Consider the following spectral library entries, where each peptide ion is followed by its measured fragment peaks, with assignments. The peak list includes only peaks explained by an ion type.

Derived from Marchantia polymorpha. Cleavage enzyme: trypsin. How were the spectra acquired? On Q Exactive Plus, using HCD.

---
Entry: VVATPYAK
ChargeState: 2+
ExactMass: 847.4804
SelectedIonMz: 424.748
mz: [171.149, 650.349, 143.118, 478.265, 199.144, 632.339, 147.113, 579.312, 749.418, 129.102, 218.149, 332.160, 130.086, 261.123, 171.113, 233.128, 201.123, 381.216, 136.075, 561.303, 433.207, 731.404, 173.091, 155.081, 460.256, 366.207, 270.179]
rel_int: [1000, 599, 571, 557, 263, 173, 166, 148, 146, 144, 135, 134, 91, 83, 69, 66, 62, 48, 32, 30, 29, 28, 26, 24, 23, 22, 21]
assignment: ["a2", "y6", "int(VA-CO)", "y4", "b2", "y6-H2O", "y1", "y5", "y7", "y1-H2O", "y2", "int(PYA)", "y1-NH3", "int(PY)", "int(VA)", "int(PY-CO)", "y2-NH3", "y3", "imm. Y", "y5-H2O", "int(ATPY)", "y7-H2O", "int(AT)", "int(AT-H2O)", "y4-H2O", "y7-H2O++", "b3"]
Match confidence: confident

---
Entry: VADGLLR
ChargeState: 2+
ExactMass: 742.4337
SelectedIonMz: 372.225
mz: [573.335, 644.372, 143.118, 458.308, 171.113, 175.119, 271.177, 286.139, 288.203, 556.307, 158.092, 626.359, 555.322, 258.145, 627.350, 112.087, 401.286, 357.176]
rel_int: [1000, 921, 756, 688, 342, 307, 113, 110, 86, 49, 47, 45, 40, 33, 29, 28, 28, 26]
assignment: ["y5", "y6", "a2", "y4", "b2", "y1", "y2-NH3", "b3", "y2", "y5-NH3", "y1-NH3", "y6-H2O", "y5-H2O", "a3", "y6-NH3", "imm. R-NH3", "y3", "int(ADGL)"]
Match confidence: confident

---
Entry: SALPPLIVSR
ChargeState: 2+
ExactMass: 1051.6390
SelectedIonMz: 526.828
mz: [391.249, 781.491, 684.438, 342.723, 159.076, 183.149, 211.143, 175.119, 272.160, 474.303, 131.081, 587.387, 361.217, 894.577, 764.461, 141.066, 157.133, 158.092, 308.194, 254.149, 185.128, 244.164, 195.113, 421.280, 167.117, 262.150]
rel_int: [1000, 570, 282, 191, 139, 80, 63, 53, 53, 53, 50, 39, 23, 23, 22, 19, 18, 14, 13, 13, 13, 12, 11, 11, 10, 10]
assignment: ["y7++", "y7", "y6", "y6++", "b2", "int(LP-CO)", "int(LP)", "y1", "b3", "y4", "a2", "y5", "y3", "y8", "y7-NH3", "b2-H2O", "int(AL-CO)", "y1-NH3", "int(LPP)", "b3-H2O", "int(AL)", "a3", "int(PP)", "int(LPPL)", "int(PP-CO)", "y2"]
Match confidence: confident

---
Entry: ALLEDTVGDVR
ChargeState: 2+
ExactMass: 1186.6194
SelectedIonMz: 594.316
mz: [157.133, 185.128, 890.418, 274.186, 761.377, 1003.504, 646.349, 243.133, 446.235, 215.138, 199.180, 298.212, 545.305, 227.175, 175.119, 358.160, 102.055, 201.123]
rel_int: [1000, 944, 618, 597, 584, 426, 258, 219, 184, 170, 152, 149, 141, 114, 109, 102, 62, 40]
assignment: ["a2", "b2", "y8", "y2", "y7", "y9", "y6", "int(LE)", "y4", "int(LE-CO)", "int(LL-CO)", "b3", "y5", "int(LL)", "y1", "int(LED)", "imm. E", "int(TV)"]
Match confidence: confident

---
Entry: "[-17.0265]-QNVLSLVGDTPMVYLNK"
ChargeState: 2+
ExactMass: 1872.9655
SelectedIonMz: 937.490
mz: [1137.556, 325.150, 438.234, 507.254, 537.301, 136.076, 620.337, 147.112, 129.102, 410.239, 1236.611, 864.458, 201.122, 525.265, 261.152]
rel_int: [1000, 937, 735, 678, 599, 474, 454, 446, 438, 404, 368, 305, 290, 257, 220]
assignment: ["y10", "b3", "b4", "b5-H2O", "y4", "imm. Y", "b6-H2O", "y1", "y1-H2O", "a4", "y11", "y7", "int(LS)", "b5", "y2"]
Match confidence: confident